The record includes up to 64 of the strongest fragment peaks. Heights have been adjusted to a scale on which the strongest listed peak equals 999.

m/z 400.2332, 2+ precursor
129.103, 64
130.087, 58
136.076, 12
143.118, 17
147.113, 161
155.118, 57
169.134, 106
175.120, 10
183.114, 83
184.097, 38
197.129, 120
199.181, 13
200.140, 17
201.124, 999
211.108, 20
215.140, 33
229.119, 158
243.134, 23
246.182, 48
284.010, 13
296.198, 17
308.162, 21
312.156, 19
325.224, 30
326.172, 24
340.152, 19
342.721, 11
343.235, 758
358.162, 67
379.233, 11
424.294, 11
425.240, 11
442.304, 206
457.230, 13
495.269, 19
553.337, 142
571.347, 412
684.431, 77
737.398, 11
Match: N[Deamidated]LEVPVK - near certain, 99%
Calculated monoisotopic mass: 798.4487 Da; Share of listed intensity explained: 92%; From protein: Polypeptide N-acetylgalactosaminyltransferase 13 (GALNT13, Q8IUC8); Residues: 172-178; Organism: Homo sapiens; Measured neutral mass: 798.452 Da
Interpreted peaks: 129.103 (y_1-H2O+), 130.087 (y_1-NH3+), 147.113 (y_1+), 169.134 (int. VP-CO), 197.129 (int. VP), 201.124 (a_2+), 211.108 (b_2-H2O+), 215.140 (int. LE-CO), 229.119 (b_2+), 243.134 (int. LE), 246.182 (y_2+), 296.198 (int. VPV), 308.162 (int. EVP-H2O), 325.224 (y_3-H2O+), 326.172 (int. EVP), 340.152 (b_3-H2O+), 342.721 (y_6++), 343.235 (y_3+), 358.162 (b_3+), 424.294 (y_4-H2O+), 425.240 (int. EVPV), 442.304 (y_4+), 457.230 (b_4+), 553.337 (y_5-H2O+), 571.347 (y_5+), 684.431 (y_6+)

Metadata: Species: Homo sapiens. Protease used: trypsin. Fragmentation was done with HCD.